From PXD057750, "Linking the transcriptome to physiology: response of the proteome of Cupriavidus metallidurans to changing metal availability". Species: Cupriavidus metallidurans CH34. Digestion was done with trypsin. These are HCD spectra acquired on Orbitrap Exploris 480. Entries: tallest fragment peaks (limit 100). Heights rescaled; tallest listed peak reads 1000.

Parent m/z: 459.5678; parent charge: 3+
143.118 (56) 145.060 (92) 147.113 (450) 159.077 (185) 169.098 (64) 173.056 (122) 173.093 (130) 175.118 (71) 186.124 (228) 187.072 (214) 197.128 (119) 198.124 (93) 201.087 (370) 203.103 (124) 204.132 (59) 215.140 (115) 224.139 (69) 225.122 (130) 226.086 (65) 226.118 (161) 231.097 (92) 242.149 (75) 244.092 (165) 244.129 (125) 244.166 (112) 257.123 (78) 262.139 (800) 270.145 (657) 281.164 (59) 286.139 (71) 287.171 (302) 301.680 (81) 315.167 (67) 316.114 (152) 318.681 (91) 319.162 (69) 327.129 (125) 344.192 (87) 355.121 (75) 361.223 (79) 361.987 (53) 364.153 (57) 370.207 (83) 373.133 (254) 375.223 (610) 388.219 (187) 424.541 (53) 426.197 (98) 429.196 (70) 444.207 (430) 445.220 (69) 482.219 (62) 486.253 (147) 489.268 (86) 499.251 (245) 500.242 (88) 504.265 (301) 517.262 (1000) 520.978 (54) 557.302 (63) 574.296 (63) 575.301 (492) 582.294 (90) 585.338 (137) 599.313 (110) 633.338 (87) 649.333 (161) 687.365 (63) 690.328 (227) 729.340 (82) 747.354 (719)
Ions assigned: {"145.060": "GD-CO internal", "147.113": "y_1", "159.077": "b_1", "173.056": "GD internal", "173.093": "AE-CO internal", "187.072": "DA internal", "201.087": "AE internal", "203.103": "TE-CO internal", "231.097": "TE internal", "244.092": "GDA internal", "244.129": "y_2-H2O", "262.139": "y_2", "270.145": "b_2-NH3", "286.139": "IGD internal", "287.171": "b_2", "316.114": "DAE internal", "370.207": "b_3-H2O", "373.133": "GDAE internal", "375.223": "y_3", "388.219": "b_3", "429.196": "DAEI internal", "486.253": "y_4-H2O", "489.268": "a_4", "499.251": "b_4-H2O", "504.265": "y_4", "517.262": "b_4", "575.301": "y_5", "687.365": "b_6", "690.328": "y_6", "729.340": "y_7-H2O", "747.354": "y_7"}
Leading candidate: (+57.02)-TKTEIGDAEIDK, 0.65; TK(+57.02)TEIGDAEIDK, 0.25
These differ only in where the modification sits.
Source protein: Trigger factor (tig, Q1LM61) | Organism: Cupriavidus metallidurans